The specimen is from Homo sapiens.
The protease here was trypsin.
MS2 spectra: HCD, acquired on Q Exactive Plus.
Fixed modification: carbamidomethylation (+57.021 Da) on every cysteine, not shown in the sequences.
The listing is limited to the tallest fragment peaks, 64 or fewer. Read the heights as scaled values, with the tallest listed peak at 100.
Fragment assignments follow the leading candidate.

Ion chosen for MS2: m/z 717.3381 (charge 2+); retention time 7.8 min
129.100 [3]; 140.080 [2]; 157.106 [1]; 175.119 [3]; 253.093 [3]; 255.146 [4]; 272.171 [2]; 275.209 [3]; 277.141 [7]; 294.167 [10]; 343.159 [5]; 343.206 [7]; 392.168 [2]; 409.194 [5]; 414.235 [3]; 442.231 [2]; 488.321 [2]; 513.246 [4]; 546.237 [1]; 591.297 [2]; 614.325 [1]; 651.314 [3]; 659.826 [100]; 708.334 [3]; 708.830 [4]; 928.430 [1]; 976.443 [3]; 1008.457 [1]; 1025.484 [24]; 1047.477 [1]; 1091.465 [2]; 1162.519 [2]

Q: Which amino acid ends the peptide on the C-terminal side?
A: R, arginine.

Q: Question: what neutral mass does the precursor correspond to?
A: The m/z less the proton mass (1.00728), all multiplied by 2, is 1432.662 Da.

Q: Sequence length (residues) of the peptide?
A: A total of 12 residues.

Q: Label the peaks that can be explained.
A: 175.119 y1, 272.171 y2, 343.206 y3, 928.430 y8, 1025.484 y9, 513.246 y9++, 591.297 y10++, 659.826 y11++, 253.093 b2, 409.194 b3, 1091.465 b9, 546.237 b9++, 255.146 y2-NH3, 1008.457 y9-NH3, 651.314 y11-NH3++, 392.168 b3-NH3, 708.334 prec-H2O++, 708.830 prec-NH3++, 294.167 internal-HR

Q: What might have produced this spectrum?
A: {"DHRPPCAQEAPR": 0.99}

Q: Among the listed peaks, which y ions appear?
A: y1, y2, y3, y8, y9, y10 and y11.

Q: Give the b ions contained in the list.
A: b2, b3 and b9.

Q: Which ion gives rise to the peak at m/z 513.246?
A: The peak at m/z 513.246 belongs to y9++, i.e. the last 9 residues (PPCAQEAPR), charge 2+.

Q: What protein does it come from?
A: Sequestosome-1 (SQSTM1, Q13501), residues 108 to 119.